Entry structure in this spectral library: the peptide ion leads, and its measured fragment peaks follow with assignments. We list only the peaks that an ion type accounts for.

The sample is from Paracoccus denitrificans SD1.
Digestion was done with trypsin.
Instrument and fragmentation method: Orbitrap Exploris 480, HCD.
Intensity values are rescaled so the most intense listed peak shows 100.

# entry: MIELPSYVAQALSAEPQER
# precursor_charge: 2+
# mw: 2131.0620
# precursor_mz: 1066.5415
# m/z	relative abundance [%]	ion
1758.898	4	y16
1645.821	100	y15
1548.762	11	y14
1461.730	8	y13
1298.669	24	y12
1199.600	42	y11
1128.564	20	y10
1000.505	25	y9
933.479	4	b8
929.469	23	y8
879.952	5	y16^2
823.411	10	y15^2
816.385	35	y7
729.351	12	y6
658.313	14	y5
646.318	7	PSYVAQ internal
529.273	46	y4
518.261	6	PSYVA internal
487.259	11	b4
459.262	5	a4
447.223	12	PSYV internal
374.174	83	b3
356.218	5	IEL internal
348.155	10	PSY internal
330.145	6	PSY-18 internal
245.132	40	b2
243.134	8	IE internal
217.137	42	a2
175.119	9	y1
Certainty: very strong

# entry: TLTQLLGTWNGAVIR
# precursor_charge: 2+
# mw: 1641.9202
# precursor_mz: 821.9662
# m/z	relative abundance [%]	ion
1428.793	8	y13
1199.693	26	y11
1086.606	69	y10
973.522	100	y9
916.498	18	y8
815.453	18	y7
629.373	10	y6
557.333	16	b5
539.319	12	b5-18
444.245	8	b4
426.234	13	b4-18
343.199	18	LTQ internal
298.176	9	b3-18
230.113	26	TQ internal
228.134	9	GAV internal
215.139	26	b2
187.144	26	a2
175.119	44	y1
Certainty: very strong